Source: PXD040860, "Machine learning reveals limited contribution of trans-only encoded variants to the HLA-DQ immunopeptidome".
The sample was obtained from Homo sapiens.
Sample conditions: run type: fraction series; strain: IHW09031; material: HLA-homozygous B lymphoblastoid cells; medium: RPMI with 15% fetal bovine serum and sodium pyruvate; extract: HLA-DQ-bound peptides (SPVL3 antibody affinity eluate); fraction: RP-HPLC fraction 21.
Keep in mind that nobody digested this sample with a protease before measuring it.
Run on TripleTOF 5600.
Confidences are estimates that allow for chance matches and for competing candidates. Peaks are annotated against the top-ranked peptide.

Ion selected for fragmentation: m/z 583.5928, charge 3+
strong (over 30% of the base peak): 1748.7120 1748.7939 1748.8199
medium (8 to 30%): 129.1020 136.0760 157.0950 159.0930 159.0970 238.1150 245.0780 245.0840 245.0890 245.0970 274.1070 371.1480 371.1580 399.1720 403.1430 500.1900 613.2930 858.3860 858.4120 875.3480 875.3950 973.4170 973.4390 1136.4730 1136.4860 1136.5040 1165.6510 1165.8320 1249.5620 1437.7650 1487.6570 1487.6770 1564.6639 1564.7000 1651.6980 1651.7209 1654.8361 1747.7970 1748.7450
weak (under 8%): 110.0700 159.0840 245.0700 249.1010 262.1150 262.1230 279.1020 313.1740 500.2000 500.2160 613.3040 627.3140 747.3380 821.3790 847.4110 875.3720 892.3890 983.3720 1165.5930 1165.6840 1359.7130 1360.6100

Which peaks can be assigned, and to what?
  262.1150 y2 +WG
  399.1720 y3 +H
  858.3860 y7
  973.4170 y8 +D
  1136.4860 y9 +Y
  1249.5620 y10 +I
  747.3380 y12++ +DE
  1564.6639 y13 +A
  1651.6980 y14 +S
  371.1580 b4
  500.2000 b5 +E
  613.2930 b6 +I
  1487.6570 b13
  1360.6100 y11-H2O
  238.1150 b3-H2O
  157.0950 a2
  1748.7450 parent
  274.1070 int(SAD)
  403.1430 int(SADE)
  110.0700 immonium H
  136.0760 immonium Y
  159.0930 immonium W

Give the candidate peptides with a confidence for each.
PSADEIYDCKVEHWG (confidence 99%)

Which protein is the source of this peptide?
HLA class II histocompatibility antigen, DQ alpha 2 chain (HLA-DQA2, P01906), residues 181 to 195.

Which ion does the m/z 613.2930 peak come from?
Ion: b6. m/z: 613.2930. Corresponds to the first 6 residues (PSADEI), charge 1+.

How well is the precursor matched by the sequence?
The m/z should be 583.5910 in theory, so the error is +3.1 ppm.

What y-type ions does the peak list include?
y2, y3, y7, y8, y9, y10, y12, y13 and y14.